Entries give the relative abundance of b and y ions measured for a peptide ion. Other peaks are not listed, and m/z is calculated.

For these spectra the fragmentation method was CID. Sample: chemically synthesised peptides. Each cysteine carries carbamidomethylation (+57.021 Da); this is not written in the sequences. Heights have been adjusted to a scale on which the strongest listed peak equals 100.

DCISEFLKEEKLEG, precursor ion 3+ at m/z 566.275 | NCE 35
223.63[1.11] <y4²⁺>, 276.06[18.88] <b2>, 389.15[3.33] <b3>,
416.72[2.22] <y7²⁺>, 446.26[6.67] <y4>, 473.27[2.22] <y8²⁺>,
476.18[3.33] <b4>, 546.80[4.44] <y9²⁺>, 575.30[1.11] <y5>,
611.32[7.78] <y10²⁺>, 654.84[61.13] <y11²⁺>, 704.35[3.33] <y6>,
711.38[100.00] <y12²⁺>, 746.87[1.11] <b12²⁺>, 791.40[1.11] <y13²⁺>,
811.39[2.22] <b13²⁺>

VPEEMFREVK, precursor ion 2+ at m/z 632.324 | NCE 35
246.18[7.00] <y2>, 326.17[2.00] <b3>, 375.22[1.00] <y3>,
455.21[3.00] <b4>, 469.74[3.00] <y7²⁺>, 509.74[13.00] <b8²⁺>,
531.32[4.00] <y4>, 534.26[8.00] <y8²⁺>, 559.27[9.00] <b9²⁺>,
582.79[100.00] <y9²⁺>, 586.25[4.00] <b5>, 678.39[6.00] <y5>,
733.32[2.00] <b6>, 809.43[8.00] <y6>, 889.42[3.00] <b7>,
938.48[8.00] <y7>, 1018.47[29.00] <b8>, 1067.52[10.00] <y8>,
1117.53[15.00] <b9>, 1164.57[2.00] <y9>

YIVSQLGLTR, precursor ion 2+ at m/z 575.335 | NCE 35
175.12[1.00] <y1>, 276.17[39.99] <y2>, 277.15[37.99] <b2>,
280.18[1.00] <y5²⁺>, 376.22[12.00] <b3>, 389.25[10.00] <y3>,
446.27[36.01] <y4>, 463.26[4.00] <b4>, 493.80[2.00] <y9²⁺>,
559.36[22.00] <y5>, 591.31[8.00] <b5>, 687.41[15.00] <y6>,
704.40[17.00] <b6>, 761.42[12.00] <b7>, 774.45[50.00] <y7>,
873.52[100.00] <y8>, 874.50[73.00] <b8>, 975.55[4.00] <b9>

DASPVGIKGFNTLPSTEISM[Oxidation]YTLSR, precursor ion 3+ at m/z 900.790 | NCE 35
262.15[4.00] <y2>, 375.24[10.00] <y3>, 470.22[3.00] <b5>,
476.28[8.00] <y4>, 527.25[2.00] <b6>, 543.78[1.00] <b11²⁺>,
558.27[1.00] <y9²⁺>, 594.31[6.00] <b12²⁺>, 608.80[2.00] <y10²⁺>,
639.35[16.00] <y5>, 640.33[13.00] <b7>, 650.85[25.00] <b13²⁺>,
699.37[3.00] <b14²⁺>, 700.84[100.00] <y12²⁺>, 742.89[2.00] <b15²⁺>,
757.38[7.00] <y13²⁺>, 768.43[3.00] <b8>, 786.38[15.00] <y6>,
793.41[5.00] <b16²⁺>, 807.91[4.00] <y14²⁺>, 825.45[8.00] <b9>,
857.94[13.00] <b17²⁺>, 864.93[9.00] <y15²⁺>, 873.41[52.00] <y7>,
914.48[6.00] <b18²⁺>, 938.46[2.00] <y16²⁺>, 957.99[8.00] <b19²⁺>,
966.97[3.00] <y17²⁺>, 972.51[4.00] <b10>, 986.50[28.00] <y8>,
1031.51[15.00] <b20²⁺>, 1086.56[3.00] <b11>, 1087.56[3.00] <y19²⁺>,
1113.04[4.00] <b21²⁺>, 1115.54[15.00] <y9>, 1116.07[11.00] <y20²⁺>,
1163.57[18.99] <b22²⁺>, 1165.61[3.00] <y21²⁺>, 1187.61[8.00] <b12>,
1214.13[8.00] <y22²⁺>, 1216.59[6.00] <y10>, 1220.11[21.00] <b23²⁺>,
1263.63[8.00] <b24²⁺>, 1300.69[45.00] <b13>, 1303.62[5.00] <y11>,
1400.67[48.00] <y12>

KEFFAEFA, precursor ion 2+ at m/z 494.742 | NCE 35
237.12[39.99] <y2>, 258.14[1.00] <b2>, 276.64[2.00] <b4²⁺>,
366.17[11.00] <y3>, 376.68[5.00] <b6²⁺>, 405.21[15.00] <b3>,
437.20[14.00] <y4>, 450.22[47.00] <b7²⁺>, 552.28[16.00] <b4>,
584.27[8.00] <y5>, 623.32[27.00] <b5>, 731.34[4.00] <y6>,
752.36[100.00] <b6>, 899.43[38.99] <b7>

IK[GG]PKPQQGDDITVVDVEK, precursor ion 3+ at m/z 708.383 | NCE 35
356.23[7.00] <b2>, 375.22[2.00] <y3>, 490.25[2.00] <y4>,
553.80[2.00] <b9²⁺>, 589.32[4.00] <y5>, 595.30[2.00] <y11²⁺>,
611.31[4.00] <b10²⁺>, 659.33[2.00] <y12²⁺>, 667.86[4.00] <b11²⁺>,
688.39[4.00] <y6>, 767.91[2.00] <b13²⁺>, 771.89[10.00] <y14²⁺>,
789.44[10.00] <y7>, 817.45[1.00] <b14²⁺>, 874.96[5.00] <b15²⁺>,
884.46[100.00] <y16²⁺>, 902.52[3.00] <y8>, 924.50[1.00] <b16²⁺>,
1005.53[1.00] <y17²⁺>, 1017.55[3.00] <y9>, 1189.59[2.00] <y11>,
1542.76[1.00] <y14>

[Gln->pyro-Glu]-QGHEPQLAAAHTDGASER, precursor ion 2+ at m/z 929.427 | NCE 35
306.12[14.00] <b3>, 391.19[5.00] <y3>, 435.16[64.99] <b4>,
462.23[2.00] <y4>, 507.73[2.00] <y10²⁺>, 519.25[100.00] <y5>,
532.22[4.00] <b5>, 543.25[2.00] <y11²⁺>, 599.79[2.00] <y12²⁺>,
634.28[24.00] <y6>, 660.27[27.00] <b6>, 663.82[3.00] <y13²⁺>,
670.30[1.00] <b13²⁺>, 698.82[3.00] <b14²⁺>, 712.35[54.00] <y14²⁺>,
734.33[10.00] <b15²⁺>, 735.33[34.01] <y7>, 773.36[37.01] <b7>,
776.87[12.00] <y15²⁺>, 777.85[5.00] <b16²⁺>, 844.39[41.99] <b8>,
845.40[32.01] <y16²⁺>, 872.39[52.00] <y8>, 873.91[27.00] <y17²⁺>,
915.43[29.00] <b9>, 943.42[38.99] <y9>, 986.47[27.00] <b10>,
1014.46[56.01] <y10>, 1085.50[52.98] <y11>, 1123.53[20.00] <b11>,
1198.58[20.00] <y12>, 1224.58[9.00] <b12>, 1326.64[3.00] <y13>,
1339.60[54.98] <b13>, 1396.62[1.00] <b14>, 1423.69[83.01] <y14>,
1467.66[4.00] <b15>, 1554.69[1.00] <b16>, 1683.74[4.00] <b17>

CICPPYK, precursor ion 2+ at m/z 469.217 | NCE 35
274.12[21.00] <b2>, 332.66[2.00] <y5²⁺>, 389.20[2.00] <y6²⁺>,
407.23[3.00] <y3>, 434.15[22.00] <b3>, 504.28[46.00] <y4>,
664.31[100.00] <y5>, 777.40[2.00] <y6>, 791.32[3.00] <b6>

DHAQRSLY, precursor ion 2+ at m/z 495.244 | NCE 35
182.08[31.01] <y1>, 253.09[47.00] <b2>, 269.65[1.00] <y4²⁺>,
295.17[4.00] <y2>, 304.65[2.00] <b5²⁺>, 324.13[14.00] <b3>,
348.16[15.00] <b6²⁺>, 369.20[2.00] <y6²⁺>, 382.20[16.00] <y3>,
404.71[100.00] <b7²⁺>, 437.73[40.99] <y7²⁺>, 452.19[5.00] <b4>,
538.30[7.00] <y4>, 608.29[9.00] <b5>, 666.36[21.00] <y5>,
695.32[5.00] <b6>, 737.39[58.01] <y6>, 808.41[18.01] <b7>

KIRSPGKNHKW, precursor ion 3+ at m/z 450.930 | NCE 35
205.10[14.87] <y1>, 292.65[2.70] <y4²⁺>, 333.19[8.11] <y2>,
356.70[2.70] <y5²⁺>, 384.25[9.46] <b7²⁺>, 433.74[10.81] <y7²⁺>,
441.27[4.05] <b8²⁺>, 470.25[2.70] <y3>, 509.80[39.18] <b9²⁺>,
555.30[4.05] <y9²⁺>, 573.85[100.00] <b10²⁺>, 582.37[14.87] <b5>,
584.29[4.05] <y4>, 611.84[17.57] <y10²⁺>

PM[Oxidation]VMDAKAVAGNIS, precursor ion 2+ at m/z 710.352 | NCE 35
219.13[2.00] <y2>, 245.10[15.00] <b2>, 344.16[17.00] <b3>,
390.20[4.00] <y4>, 415.74[1.00] <y9²⁺>, 461.24[11.00] <y5>,
473.25[2.00] <y10²⁺>, 475.20[18.01] <b4>, 480.24[3.00] <b9²⁺>,
515.76[2.00] <b10²⁺>, 538.77[6.00] <y11²⁺>, 544.27[12.00] <b11²⁺>,
560.30[9.00] <y6>, 588.31[2.00] <y12²⁺>, 590.23[50.00] <b5>,
601.29[31.01] <b12²⁺>, 631.34[8.00] <y7>, 657.83[100.00] <b13²⁺>,
661.27[32.01] <b6>, 661.83[7.00] <y13²⁺>, 759.44[11.00] <y8>,
789.36[15.00] <b7>, 830.47[39.99] <y9>, 860.40[14.00] <b8>,
945.50[18.99] <y10>, 959.47[62.99] <b9>, 1030.51[31.01] <b10>,
1076.54[22.00] <y11>, 1087.53[9.00] <b11>, 1175.61[31.01] <y12>,
1201.57[10.00] <b12>, 1322.64[2.00] <y13>